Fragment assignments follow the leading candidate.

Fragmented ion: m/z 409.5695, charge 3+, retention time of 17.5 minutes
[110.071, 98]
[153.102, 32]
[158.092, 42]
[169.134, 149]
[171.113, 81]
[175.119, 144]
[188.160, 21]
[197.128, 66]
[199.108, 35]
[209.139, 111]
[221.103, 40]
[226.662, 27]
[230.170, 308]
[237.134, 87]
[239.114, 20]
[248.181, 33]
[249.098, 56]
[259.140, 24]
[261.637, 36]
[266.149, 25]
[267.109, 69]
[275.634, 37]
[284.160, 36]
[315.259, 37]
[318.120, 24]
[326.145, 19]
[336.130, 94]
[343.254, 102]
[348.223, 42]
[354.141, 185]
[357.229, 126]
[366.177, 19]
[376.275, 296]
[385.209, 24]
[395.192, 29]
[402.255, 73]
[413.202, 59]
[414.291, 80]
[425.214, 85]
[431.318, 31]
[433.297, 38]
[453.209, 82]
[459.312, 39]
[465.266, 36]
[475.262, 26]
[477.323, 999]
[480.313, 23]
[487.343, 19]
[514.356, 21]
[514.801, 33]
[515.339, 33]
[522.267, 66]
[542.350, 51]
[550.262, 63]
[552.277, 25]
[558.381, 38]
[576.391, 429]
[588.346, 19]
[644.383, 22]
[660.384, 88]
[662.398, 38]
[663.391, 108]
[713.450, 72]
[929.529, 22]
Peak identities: 477.32 is y2 | 576.39 is y3 | 230.17 is tag ion | 376.28 is y1 | 354.14 is int. SEH | 169.13 is int. PV-CO | 357.23 is y4²⁺ | 209.14 is int. HV-CO | 110.07 is imm(H) | 336.13 is int. SEH-H2O | 237.13 is int. HV | 453.21 is int. VSEH | 171.11 is a2 | 713.45 is y4 | 267.11 is int. EH | 197.13 is int. PV | 550.26 is int. PVSEH | 413.20 is int. PVSE | 249.10 is int. EH-H2O | 348.22 is y4-H2O²⁺ | 459.31 is y2-H2O | 558.38 is y3-H2O | 284.16 is int. PVS | 465.27 is y6²⁺ | 199.11 is b2 | 514.80 is y7²⁺ | 266.15 is int. PVS-H2O | 385.21 is b4 | 929.53 is y6 | 239.11 is int. EH-CO | 366.18 is int. EHV
ID: TPVSEHVTK[TMT6plex] (near certain)
Elemental formula: C51[13C]4H92N13[15N]O17; Calculated mass: 1225.6869 Da; Backbone bonds with an ion: 7 of 8; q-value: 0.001; Species: Mus musculus; Stretches of unproven order: T1-P2

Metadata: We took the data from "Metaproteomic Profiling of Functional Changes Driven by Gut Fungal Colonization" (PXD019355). The sample originates from Mus musculus. The sample: material: jejunal tissue. The sample was digested using trypsin. Instrument: Orbitrap Fusion Lumos; fragmentation: HCD.